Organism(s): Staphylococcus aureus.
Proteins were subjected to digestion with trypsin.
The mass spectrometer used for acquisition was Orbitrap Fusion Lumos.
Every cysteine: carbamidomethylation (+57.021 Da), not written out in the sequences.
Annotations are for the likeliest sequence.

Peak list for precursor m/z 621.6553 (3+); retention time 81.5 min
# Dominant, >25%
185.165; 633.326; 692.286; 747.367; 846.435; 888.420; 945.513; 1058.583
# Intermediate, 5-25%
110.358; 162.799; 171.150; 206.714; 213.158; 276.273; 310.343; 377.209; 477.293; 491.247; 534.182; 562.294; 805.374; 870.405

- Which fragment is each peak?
  y(3) (377.209); y(4) (491.247); y(5) (562.294); y(6) (633.326); y(7) (747.367); y(8) (846.435); y(9) (945.513); y(10) (1058.583); b(6) (692.286); b(7) (805.374)

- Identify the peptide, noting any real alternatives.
  LADDNYLLVVNAANTEK
Reliability: very strong, 99%

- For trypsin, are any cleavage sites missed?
  Count: 0.

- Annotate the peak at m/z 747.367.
  m/z 747.367 = y(7); the last 7 residues (NAANTEK), charge 1+.

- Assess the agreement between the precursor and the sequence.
  theoretical_mz=621.6547; error=+1.0 ppm.

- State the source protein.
  Aminomethyltransferase (gcvT, P64224), residues 106 to 122.